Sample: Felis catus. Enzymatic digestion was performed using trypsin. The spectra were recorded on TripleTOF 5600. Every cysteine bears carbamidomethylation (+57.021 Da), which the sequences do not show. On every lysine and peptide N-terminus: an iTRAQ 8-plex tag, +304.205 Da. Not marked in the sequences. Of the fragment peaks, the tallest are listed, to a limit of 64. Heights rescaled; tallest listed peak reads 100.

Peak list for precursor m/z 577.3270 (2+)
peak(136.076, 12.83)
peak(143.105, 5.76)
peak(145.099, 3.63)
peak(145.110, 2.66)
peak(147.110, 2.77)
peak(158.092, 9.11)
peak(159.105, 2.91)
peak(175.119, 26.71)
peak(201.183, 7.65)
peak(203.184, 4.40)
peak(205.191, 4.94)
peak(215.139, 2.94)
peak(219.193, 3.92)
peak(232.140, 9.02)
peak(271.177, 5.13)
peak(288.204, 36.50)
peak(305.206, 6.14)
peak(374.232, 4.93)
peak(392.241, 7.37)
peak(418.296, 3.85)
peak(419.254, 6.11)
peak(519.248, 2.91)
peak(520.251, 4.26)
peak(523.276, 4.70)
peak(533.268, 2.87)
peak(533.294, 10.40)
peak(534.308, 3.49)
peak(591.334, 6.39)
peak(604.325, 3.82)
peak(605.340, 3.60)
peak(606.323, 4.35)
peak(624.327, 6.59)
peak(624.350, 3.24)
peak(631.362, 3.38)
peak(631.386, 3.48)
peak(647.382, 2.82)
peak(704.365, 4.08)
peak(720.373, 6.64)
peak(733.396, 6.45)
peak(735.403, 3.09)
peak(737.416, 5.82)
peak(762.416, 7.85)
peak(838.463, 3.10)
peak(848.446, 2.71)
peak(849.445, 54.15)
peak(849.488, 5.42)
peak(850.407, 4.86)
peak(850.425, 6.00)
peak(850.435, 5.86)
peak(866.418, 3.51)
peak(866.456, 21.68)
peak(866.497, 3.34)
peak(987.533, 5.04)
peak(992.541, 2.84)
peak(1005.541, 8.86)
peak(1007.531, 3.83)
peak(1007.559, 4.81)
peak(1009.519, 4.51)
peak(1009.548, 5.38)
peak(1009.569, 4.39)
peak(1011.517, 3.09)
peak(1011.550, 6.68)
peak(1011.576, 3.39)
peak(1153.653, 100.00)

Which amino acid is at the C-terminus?
Arginine [R].

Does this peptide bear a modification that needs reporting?
None.

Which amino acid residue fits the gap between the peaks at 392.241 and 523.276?
The interval measures 131.035 and matches methionine (M), residue mass 131.040.

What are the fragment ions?
158.092 y1-NH3, 175.119 y1, 271.177 y2-NH3, 288.204 y2, 392.241 b1, 523.276 b2, 606.323 b3-H2O, 624.327 b3, 631.386 y5, 737.416 b4, 762.416 y6, 838.463 a5, 848.446 b5-H2O, 866.456 b5, 1153.653 precursor

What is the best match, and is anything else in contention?
SMTLEIR
Confidence in the match: 99%
Alternatives: none

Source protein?
Succinate dehydrogenase [ubiquinone] flavoprotein subunit, mitochondrial (SDHA, A0ABI7VTC6), residues 358 to 364.

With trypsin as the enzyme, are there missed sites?
Zero.

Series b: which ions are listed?
b1, b2, b3, b4 and b5.